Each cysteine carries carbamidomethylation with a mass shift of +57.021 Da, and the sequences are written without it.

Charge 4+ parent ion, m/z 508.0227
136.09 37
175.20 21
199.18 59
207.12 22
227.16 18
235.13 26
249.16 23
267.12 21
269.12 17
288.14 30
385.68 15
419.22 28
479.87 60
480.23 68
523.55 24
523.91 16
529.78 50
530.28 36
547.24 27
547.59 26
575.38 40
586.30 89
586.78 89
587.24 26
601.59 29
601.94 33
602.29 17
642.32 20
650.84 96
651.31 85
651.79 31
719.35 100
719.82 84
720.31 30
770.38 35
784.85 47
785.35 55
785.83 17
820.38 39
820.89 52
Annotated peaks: 175.20 = y1+ +R; 419.22 = y3+ +PF; 575.38 = y4+ +R; 529.78 = y9++; 586.30 = y10++ +L; 650.84 = y11++ +E; 719.35 = y12++ +H; 480.23 = y12+++; 785.35 = y13++ +M; 523.91 = y13+++; 820.89 = y14++ +A; 547.59 = y14+++; 601.94 = y15+++ +Y; 227.16 = b2+ +IL; 199.18 = a2+; 136.09 = imm Y
Potential peptides:
1. ILYAMHELGLTPDRPFR, probability 50%
2. IIYAMHELGLTPDRPFR, probability 50%
Neutral mass: 2028.062 Da

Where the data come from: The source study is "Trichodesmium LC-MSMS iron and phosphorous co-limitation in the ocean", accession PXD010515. Source organism: Trichodesmium erythraeum IMS101. Sample conditions: strain: IMS101. Enzymatic digestion was performed using trypsin. MS instrument: Orbitrap Fusion. Fragments were measured at unit resolution, so match them within 0.5 m/z.